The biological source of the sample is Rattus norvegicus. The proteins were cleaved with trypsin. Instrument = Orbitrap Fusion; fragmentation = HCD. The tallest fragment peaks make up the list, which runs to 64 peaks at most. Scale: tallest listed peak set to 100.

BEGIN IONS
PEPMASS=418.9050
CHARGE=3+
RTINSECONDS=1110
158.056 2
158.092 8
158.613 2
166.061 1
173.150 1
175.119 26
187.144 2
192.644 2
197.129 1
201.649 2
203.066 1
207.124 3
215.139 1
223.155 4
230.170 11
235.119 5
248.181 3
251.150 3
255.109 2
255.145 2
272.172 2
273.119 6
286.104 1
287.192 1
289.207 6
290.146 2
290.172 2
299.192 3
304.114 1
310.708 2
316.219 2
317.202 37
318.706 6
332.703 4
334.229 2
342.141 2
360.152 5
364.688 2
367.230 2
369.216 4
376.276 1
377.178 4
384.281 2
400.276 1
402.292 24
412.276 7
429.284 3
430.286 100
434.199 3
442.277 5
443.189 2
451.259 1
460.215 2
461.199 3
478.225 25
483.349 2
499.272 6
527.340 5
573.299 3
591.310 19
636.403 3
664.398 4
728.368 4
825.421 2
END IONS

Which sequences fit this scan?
{"[+229.1629]-SIPHITSDR": "almost certain, 99%"}

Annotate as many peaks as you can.
- 158.092: y1-17
- 175.119: y1
- 187.144: internal-IT-28
- 197.129: internal-IT-18
- 203.066: internal-SD
- 207.124: internal-PH-28
- 215.139: internal-IT
- 223.155: internal-HI-28
- 230.170: intact tag
- 235.119: internal-PH
- 251.150: internal-HI
- 273.119: y2-17
- 286.104: internal-TSD-18
- 289.207: a1
- 290.146: y2
- 304.114: internal-TSD
- 317.202: b1
- 332.703: b4(2+)
- 360.152: y3-17
- 364.688: y6(2+)
- 377.178: y3
- 402.292: a2
- 412.276: b2-18
- 430.286: b2
- 460.215: y4-18
- 461.199: y4-17
- 478.225: y4
- 527.340: b3
- 573.299: y5-18
- 591.310: y5
- 636.403: a4
- 664.398: b4
- 728.368: y6
- 825.421: y7

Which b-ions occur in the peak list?
b1, b2, b3 and b4.